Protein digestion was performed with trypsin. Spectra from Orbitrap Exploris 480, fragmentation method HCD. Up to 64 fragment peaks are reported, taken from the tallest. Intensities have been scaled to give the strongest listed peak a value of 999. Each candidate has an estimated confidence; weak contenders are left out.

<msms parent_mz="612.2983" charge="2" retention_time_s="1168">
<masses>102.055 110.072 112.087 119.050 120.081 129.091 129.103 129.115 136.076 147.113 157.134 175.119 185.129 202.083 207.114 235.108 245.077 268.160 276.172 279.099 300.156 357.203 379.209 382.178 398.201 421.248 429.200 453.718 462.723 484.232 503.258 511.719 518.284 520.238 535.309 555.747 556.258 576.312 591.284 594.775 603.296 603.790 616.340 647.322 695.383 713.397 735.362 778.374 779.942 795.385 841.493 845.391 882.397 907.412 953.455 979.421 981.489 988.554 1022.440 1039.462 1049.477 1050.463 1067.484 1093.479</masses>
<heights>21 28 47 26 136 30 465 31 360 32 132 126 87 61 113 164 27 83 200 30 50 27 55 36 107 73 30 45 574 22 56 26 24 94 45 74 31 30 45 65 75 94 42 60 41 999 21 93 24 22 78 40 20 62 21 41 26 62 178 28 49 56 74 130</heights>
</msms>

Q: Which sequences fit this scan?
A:
- LADEMERFGR (99%)

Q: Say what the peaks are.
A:
  102.055 imm E
  112.087 imm R-NH3
  120.081 imm F
  129.115 imm R
  157.134 a2
  175.119 y1
  185.129 b2
  245.077 int(DE)
  300.156 b3
  379.209 y3
  398.201 y6 2+
  429.200 b4
  453.718 y7-H2O 2+
  462.723 y7 2+
  511.719 y8-NH3 2+
  518.284 y4-NH3
  520.238 y8 2+
  535.309 y4
  555.747 y9 2+
  603.296 precursor-H2O 2+
  603.790 precursor-NH3 2+
  647.322 y5-NH3
  778.374 y6-NH3
  795.385 y6
  845.391 b7
  907.412 y7-NH3
  1022.440 y8-NH3
  1039.462 y8
  1049.477 b9
  1093.479 y9-NH3

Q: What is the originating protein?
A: DUF2148 domain-containing protein (GFC01_03005, A0A6N7IMN8, Desulfofundulus thermobenzoicus), residues 43 to 52.

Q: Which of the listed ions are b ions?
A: b2, b3, b4, b7 and b9.